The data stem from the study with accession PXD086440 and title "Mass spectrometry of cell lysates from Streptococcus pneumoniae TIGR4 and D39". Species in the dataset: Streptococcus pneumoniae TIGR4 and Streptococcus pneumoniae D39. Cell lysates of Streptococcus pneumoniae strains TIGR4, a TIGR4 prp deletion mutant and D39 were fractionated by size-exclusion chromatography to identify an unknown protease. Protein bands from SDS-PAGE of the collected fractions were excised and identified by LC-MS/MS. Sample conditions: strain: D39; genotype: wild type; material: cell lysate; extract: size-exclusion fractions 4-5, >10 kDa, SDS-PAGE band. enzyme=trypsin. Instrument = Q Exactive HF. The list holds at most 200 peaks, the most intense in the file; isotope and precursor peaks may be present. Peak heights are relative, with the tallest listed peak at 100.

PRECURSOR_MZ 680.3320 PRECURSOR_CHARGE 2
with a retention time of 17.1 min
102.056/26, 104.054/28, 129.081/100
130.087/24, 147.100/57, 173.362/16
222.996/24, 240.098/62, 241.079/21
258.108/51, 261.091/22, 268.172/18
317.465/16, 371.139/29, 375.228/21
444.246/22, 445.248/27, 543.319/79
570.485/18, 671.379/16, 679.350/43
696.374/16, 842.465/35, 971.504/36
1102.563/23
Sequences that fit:
- EQMEGNKPAVEK, very likely
Modifications: none; Monoisotopic mass: 1358.6500 Da; Precursor error: -0.4 ppm; Share of listed intensity explained: 55%; From protein: Methionine--tRNA ligase (metG, P67580); Residues whose order the peaks leave open: E1-Q2, G5-K7, P8-A9, V10-K12
Peaks accounted for: a1 (102.056); imm(M) (104.054); y1-NH3 (130.087); b2-H2O (240.098); b2-NH3 (241.079); b2 (258.108); internal ME (261.091); b3-H2O (371.139); y3 (375.228); y5 (543.319); y8 (842.465); y9 (971.504); y10 (1102.563)